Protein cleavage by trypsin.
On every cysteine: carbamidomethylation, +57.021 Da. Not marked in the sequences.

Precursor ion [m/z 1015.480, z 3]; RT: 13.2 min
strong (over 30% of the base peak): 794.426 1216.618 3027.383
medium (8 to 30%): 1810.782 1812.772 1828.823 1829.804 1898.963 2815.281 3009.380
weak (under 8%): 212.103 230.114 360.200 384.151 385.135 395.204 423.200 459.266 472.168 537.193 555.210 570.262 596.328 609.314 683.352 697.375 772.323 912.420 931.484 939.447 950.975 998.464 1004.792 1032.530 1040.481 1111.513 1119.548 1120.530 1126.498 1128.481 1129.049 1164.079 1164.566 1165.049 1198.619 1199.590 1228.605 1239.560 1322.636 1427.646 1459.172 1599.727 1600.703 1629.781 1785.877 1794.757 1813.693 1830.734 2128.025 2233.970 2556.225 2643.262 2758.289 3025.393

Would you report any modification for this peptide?
Modifications to report: none.

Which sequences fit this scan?
QTGDSTQAQNDIRSPNDPSTHPTHVNAR
Estimated probability: 99%

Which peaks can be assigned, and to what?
[(1216.618, "y11"), (794.426, "y7"), (1898.963, "y17"), (1810.782, "b17-H2O"), (2815.281, "y26"), (1828.823, "b17"), (931.484, "y8"), (2643.262, "y24"), (2128.025, "y19"), (1785.877, "y16"), (2556.225, "y23"), (1198.619, "y11-H2O"), (1032.530, "y9"), (2233.970, "b21-NH3"), (423.200, "internal PSTH"), (385.135, "b4-NH3"), (772.323, "b8-NH3"), (384.151, "b4-H2O"), (596.328, "y5"), (1599.727, "b15"), (1164.079, "y21^2+"), (2758.289, "y25"), (697.375, "y6"), (230.114, "b2"), (472.168, "b5-NH3"), (459.266, "y4"), (212.103, "b2-H2O"), (360.200, "y3"), (1119.548, "y10"), (1199.590, "y11-NH3"), (1629.781, "y15")]